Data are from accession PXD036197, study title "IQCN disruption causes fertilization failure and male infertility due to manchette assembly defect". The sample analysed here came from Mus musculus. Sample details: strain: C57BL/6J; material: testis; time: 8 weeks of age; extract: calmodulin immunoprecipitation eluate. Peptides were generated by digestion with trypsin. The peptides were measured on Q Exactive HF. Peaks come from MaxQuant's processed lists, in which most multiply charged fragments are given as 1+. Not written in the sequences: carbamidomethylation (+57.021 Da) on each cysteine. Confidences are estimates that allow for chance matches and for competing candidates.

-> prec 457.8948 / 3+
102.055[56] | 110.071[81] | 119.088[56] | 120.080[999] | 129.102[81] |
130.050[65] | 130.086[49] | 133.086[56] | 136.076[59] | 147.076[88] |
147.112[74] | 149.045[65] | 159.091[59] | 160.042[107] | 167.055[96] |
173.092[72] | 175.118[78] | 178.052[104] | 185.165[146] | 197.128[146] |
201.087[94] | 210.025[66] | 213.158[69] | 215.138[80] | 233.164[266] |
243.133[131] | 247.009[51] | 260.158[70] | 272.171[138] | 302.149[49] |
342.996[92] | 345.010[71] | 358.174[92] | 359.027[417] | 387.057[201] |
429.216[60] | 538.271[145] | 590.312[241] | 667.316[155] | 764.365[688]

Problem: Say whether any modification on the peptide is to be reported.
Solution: Nope.

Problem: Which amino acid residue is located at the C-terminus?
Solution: Arginine (R).

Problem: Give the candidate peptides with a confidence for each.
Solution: FLEAFPEEHPR
Conf.: 99%
Next best: none close

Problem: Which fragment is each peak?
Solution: 102.06: imm(E); 110.07: imm(H); 120.08: imm(F); 173.09: EA-28 internal; 175.12: y1; 201.09: EA internal; 215.14: LE-28 internal; 233.16: a2; 243.13: LE internal; 272.17: y2; 538.27: y4; 667.32: y5; 764.37: y6

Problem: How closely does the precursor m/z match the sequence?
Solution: Calculation gives m/z 457.8946, hence an error of +0.5 ppm.

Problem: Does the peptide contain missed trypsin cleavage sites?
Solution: No, none.